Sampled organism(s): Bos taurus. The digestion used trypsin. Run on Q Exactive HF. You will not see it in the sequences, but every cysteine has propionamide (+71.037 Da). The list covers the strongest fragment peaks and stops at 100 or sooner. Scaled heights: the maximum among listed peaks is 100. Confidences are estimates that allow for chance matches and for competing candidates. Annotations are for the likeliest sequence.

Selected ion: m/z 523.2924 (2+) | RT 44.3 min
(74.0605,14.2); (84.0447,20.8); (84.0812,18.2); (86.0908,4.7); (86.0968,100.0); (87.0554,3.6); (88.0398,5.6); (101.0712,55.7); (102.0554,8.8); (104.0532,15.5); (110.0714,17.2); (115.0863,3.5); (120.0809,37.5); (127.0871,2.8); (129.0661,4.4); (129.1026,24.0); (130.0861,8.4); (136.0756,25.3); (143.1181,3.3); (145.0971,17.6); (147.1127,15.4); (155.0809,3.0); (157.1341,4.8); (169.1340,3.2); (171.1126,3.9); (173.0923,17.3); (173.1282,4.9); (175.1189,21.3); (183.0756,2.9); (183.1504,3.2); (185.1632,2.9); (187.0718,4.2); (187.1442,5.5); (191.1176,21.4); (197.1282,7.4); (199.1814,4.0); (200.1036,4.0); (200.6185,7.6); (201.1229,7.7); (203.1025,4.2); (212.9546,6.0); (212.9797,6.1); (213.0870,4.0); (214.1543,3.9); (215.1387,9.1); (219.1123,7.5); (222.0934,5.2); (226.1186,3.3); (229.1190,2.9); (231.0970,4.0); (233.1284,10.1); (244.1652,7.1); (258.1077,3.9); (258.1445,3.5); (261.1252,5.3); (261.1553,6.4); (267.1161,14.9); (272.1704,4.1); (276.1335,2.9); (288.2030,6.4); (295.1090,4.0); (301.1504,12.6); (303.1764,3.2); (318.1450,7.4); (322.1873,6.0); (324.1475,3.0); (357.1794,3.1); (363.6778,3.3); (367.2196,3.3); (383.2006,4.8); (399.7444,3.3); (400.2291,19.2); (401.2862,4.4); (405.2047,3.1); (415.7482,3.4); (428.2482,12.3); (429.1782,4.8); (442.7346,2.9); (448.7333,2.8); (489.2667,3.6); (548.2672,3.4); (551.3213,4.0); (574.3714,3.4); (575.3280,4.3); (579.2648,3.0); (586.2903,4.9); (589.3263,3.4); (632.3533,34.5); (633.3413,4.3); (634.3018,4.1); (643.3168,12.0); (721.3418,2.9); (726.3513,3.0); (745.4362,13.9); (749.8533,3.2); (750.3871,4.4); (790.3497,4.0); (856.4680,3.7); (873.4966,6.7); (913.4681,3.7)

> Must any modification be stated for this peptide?
No modification to report.

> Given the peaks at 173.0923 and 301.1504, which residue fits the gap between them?
A residue mass of 128.0586, that of glutamine (Q), matches the observed gap of 128.0581.

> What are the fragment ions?
a1+ at 74.0605 | imm Q-NH3 at 84.0447 | imm L/I at 86.0968 | imm Q at 101.0712 | a2+ at 145.0971 | b2-H2O+ at 155.0809 | b2+ at 173.0923 | y1+ at 175.1189 | y2+ at 288.2030 | b3+ at 301.1504 | y3+ at 401.2862 | y4+ at 575.3280 | y5+ at 632.3533 | y6+ at 745.4362 | y7-NH3+ at 856.4680 | y7+ at 873.4966

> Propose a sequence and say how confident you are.
TAQIGCLLR
Estimated probability: 99%

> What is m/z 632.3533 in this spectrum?
Identity of m/z 632.3533: y5+ - the last 5 residues (GCLLR), charge 1+.